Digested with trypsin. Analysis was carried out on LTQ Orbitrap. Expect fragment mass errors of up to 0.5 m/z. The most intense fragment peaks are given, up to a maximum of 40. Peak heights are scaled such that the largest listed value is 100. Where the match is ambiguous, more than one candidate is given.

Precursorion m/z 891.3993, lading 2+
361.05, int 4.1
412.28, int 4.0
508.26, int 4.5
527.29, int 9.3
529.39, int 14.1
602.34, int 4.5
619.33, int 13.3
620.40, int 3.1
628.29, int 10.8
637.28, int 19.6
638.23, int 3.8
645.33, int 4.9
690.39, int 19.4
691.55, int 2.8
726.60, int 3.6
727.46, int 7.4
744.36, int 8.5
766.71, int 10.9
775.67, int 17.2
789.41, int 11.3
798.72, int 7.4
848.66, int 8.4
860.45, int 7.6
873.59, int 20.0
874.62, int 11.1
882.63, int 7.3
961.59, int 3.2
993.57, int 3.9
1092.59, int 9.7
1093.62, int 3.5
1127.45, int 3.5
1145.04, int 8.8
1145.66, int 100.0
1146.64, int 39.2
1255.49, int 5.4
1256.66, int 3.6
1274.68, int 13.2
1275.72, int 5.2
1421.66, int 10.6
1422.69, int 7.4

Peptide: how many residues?
Length: 15 residues.

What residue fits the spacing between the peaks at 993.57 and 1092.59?
Between the peaks lies a gap of 99.02, matching valine (V), for which the residue mass is 99.07.

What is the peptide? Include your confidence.
TMQFEPSTAVYDAC[+57.0215]R[+6.0201]
P(correct): 99%

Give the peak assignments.
412.28: y3; 527.29: y4; 690.39: y5; 789.41: y6; 860.45: y7; 961.59: y8; 1145.66: y10; 1274.68: y11; 1421.66: y12; 775.67: y13++; 508.26: b4; 637.28: b5; 993.57: b9; 1092.59: b10; 1255.49: b11; 1127.45: y10-H2O; 619.33: b5-H2O; 882.63: parent-H2O++; 638.23: b5 13C; 691.55: y5 13C; 1093.62: b10 13C; 1146.64: y10 13C; 1275.72: y11 13C; 1422.69: y12 13C